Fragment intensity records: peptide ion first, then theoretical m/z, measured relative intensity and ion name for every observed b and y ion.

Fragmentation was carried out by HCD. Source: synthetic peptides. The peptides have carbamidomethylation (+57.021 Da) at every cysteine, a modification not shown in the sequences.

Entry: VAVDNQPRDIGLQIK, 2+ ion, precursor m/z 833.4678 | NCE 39
- 147.11	68.6 y1
- 171.11	100.0 b2
- 260.20	39.4 y2
- 270.18	12.6 b3
- 385.21	11.2 b4
- 671.45	10.1 y6
- 995.49	40.8 b9
- 1039.63	40.2 y9
- 1165.60	37.1 b11
- 1278.68	53.8 b12
- 1396.75	12.9 y12
- 1406.74	36.9 b13

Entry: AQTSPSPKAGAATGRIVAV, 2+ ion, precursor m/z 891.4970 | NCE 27
- 200.10	35.0 b2
- 301.15	17.3 b3
- 388.18	12.4 b4
- 485.24	1.9 b5
- 572.27	10.5 b6
- 605.87	27.1 y13++
- 614.40	9.1 y6
- 649.38	4.6 y14++
- 691.36	17.2 b15++
- 697.91	100.0 y15++
- 715.45	11.5 y7
- 741.43	59.3 y16++
- 747.90	16.3 b16++
- 786.48	12.8 y8
- 791.95	68.2 y17++
- 797.44	64.9 b17++
- 832.96	43.8 b18++
- 855.98	11.8 y18++
- 857.52	4.5 y9
- 868.45	15.3 b9
- 914.54	37.9 y10
- 925.47	3.0 b10
- 985.58	36.6 y11
- 996.51	6.1 b11
- 1067.55	4.1 b12
- 1113.67	4.8 y12
- 1210.73	39.2 y13
- 1297.76	10.3 y14
- 1394.81	53.2 y15
- 1481.84	8.5 y16
- 1582.89	8.4 y17

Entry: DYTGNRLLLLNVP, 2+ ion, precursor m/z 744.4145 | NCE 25
- 116.07	51.9 y1
- 215.14	21.6 y2
- 279.10	10.3 b2
- 329.18	3.2 y3
- 380.15	5.6 b3
- 467.24	9.5 b8++
- 523.79	39.4 b9++
- 580.33	37.7 b10++
- 637.35	39.0 b11++
- 686.88	100.0 b12++
- 820.39	11.3 b7
- 933.48	52.5 b8
- 1046.56	70.3 b9
- 1159.65	44.8 b10
- 1273.69	79.8 b11
- 1372.76	43.0 b12

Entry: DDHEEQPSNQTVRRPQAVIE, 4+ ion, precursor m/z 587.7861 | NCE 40
- 148.06	100.0 y1
- 261.14	17.9 y2
- 368.12	48.3 b3
- 497.16	35.8 b4
- 584.84	4.9 y10++
- 626.21	32.8 b5
- 648.87	4.5 y11++
- 663.64	4.1 b17+++
- 705.89	17.5 y12++
- 749.41	13.4 y13++
- 754.26	15.5 b6
- 797.94	41.6 y14++